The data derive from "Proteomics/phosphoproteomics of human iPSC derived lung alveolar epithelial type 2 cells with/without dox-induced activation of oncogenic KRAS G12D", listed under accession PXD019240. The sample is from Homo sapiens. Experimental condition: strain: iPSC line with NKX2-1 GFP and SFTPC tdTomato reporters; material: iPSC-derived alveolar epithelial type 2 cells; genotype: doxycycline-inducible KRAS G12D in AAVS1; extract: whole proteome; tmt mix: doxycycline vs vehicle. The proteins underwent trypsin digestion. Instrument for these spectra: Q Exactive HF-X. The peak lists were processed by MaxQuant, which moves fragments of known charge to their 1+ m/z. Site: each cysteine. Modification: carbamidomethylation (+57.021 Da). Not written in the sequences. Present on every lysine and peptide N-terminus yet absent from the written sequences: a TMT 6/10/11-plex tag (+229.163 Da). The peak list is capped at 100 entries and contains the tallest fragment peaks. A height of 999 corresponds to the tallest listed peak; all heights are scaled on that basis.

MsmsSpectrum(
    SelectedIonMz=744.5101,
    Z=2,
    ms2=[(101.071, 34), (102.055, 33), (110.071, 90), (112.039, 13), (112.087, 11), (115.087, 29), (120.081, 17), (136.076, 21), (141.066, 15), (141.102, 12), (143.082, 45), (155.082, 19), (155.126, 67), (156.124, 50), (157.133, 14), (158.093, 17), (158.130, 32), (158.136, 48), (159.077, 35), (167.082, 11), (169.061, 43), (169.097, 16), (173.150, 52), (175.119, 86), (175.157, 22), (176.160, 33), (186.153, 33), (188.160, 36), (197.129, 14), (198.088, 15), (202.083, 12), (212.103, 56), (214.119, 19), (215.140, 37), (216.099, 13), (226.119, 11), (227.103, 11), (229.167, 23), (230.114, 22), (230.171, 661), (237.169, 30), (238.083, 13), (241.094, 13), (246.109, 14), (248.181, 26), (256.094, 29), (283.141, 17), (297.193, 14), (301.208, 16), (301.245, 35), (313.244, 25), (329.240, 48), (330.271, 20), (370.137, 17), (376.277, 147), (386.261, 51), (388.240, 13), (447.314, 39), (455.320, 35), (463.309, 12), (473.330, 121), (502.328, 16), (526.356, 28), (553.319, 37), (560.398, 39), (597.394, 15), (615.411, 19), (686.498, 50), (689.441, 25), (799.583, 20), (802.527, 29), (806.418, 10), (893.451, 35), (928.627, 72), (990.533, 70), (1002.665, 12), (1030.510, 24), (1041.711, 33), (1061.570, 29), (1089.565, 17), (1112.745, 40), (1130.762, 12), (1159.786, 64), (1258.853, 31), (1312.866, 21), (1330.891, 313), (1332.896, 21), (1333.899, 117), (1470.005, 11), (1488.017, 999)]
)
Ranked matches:
1. VKLELAK (confidence 90%)
Mods: only the fixed ones; Elemental formula: C61[13C]12H129N12[15N]3O16; Bonds covered: 6 of 6; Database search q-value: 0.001; Order not shown by the fragments: none
Identified fragments: {"prec": 1488.017, "whole tag": 230.171, "y1": 376.277, "b4": 928.627, "y6": 1159.786, "b2": 686.498, "b1": 329.240, "b6": 1112.745, "y3": 560.398, "y2": 447.314, "a1": 301.245, "imm. E": 102.055, "b5": 1041.711, "y5": 802.527, "y4": 689.441, "b3": 799.583}